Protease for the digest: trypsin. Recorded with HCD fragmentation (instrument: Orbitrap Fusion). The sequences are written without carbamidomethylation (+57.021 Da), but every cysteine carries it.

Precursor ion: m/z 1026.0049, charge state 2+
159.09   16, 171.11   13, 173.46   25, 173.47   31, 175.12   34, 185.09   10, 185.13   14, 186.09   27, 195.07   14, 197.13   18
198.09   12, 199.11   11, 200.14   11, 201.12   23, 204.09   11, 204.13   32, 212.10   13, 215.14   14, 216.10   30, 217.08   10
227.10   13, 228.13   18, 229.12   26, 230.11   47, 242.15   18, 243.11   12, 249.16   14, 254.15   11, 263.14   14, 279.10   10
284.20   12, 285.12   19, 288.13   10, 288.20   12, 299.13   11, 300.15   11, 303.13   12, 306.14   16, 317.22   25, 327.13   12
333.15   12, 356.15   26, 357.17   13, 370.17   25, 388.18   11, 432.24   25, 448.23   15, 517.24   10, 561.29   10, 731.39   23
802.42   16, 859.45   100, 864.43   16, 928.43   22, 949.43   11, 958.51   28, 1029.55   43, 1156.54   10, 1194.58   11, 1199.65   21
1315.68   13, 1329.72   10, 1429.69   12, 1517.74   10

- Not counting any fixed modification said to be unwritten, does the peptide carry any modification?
  No, nothing to report.

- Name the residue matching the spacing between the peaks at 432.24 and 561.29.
  The gap comes to 129.05. The residue that fits is glutamate (E), residue mass 129.04.

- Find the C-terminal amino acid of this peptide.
  Lysine, K.

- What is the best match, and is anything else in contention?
  TQSAFSDDGLAVGAGLEDLGK
Conf.: 0.99

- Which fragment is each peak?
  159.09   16 [unknown], 171.11   13 [unknown], 173.46   25 [unknown], 173.47   31 [unknown], 175.12   34 [unknown], 185.09   10 [unknown], 185.13   14 [unknown], 186.09   27 [int. GAG], 195.07   14 [unknown], 197.13   18 [unknown]
198.09   12 [unknown], 199.11   11 [unknown], 200.14   11 [unknown], 201.12   23 [unknown], 204.09   11 [unknown], 204.13   32 [y2], 212.10   13 [b2-H2O], 215.14   14 [unknown], 216.10   30 [unknown], 217.08   10 [unknown]
227.10   13 [unknown], 228.13   18 [int. AVG], 229.12   26 [unknown], 230.11   47 [b2], 242.15   18 [int. GLA], 243.11   12 [unknown], 249.16   14 [unknown], 254.15   11 [unknown], 263.14   14 [unknown], 279.10   10 [unknown]
284.20   12 [int. LAV], 285.12   19 [unknown], 288.13   10 [int. SAF-H2O], 288.20   12 [unknown], 299.13   11 [b3-H2O], 300.15   11 [int. GLE], 303.13   12 [unknown], 306.14   16 [int. SAF], 317.22   25 [y3], 327.13   12 [unknown]
333.15   12 [unknown], 356.15   26 [unknown], 357.17   13 [int. DGLA], 370.17   25 [b4-H2O], 388.18   11 [b4], 432.24   25 [y4], 448.23   15 [unknown], 517.24   10 [b5-H2O], 561.29   10 [y5], 731.39   23 [y7]
802.42   16 [y8], 859.45   100 [y9], 864.43   16 [unknown], 928.43   22 [unknown], 949.43   11 [unknown], 958.51   28 [y10], 1029.55   43 [y11], 1156.54   10 [unknown], 1194.58   11 [unknown], 1199.65   21 [y13]
1315.68   13 [unknown], 1329.72   10 [unknown], 1429.69   12 [unknown], 1517.74   10 [unknown]

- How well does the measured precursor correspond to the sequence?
  Error in ppm: +4.8 (calculated m/z 1026.0000).

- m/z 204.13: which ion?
  For m/z 204.13, the assignment is y2: the last 2 residues (GK), charge 1+.

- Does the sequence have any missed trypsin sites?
  No.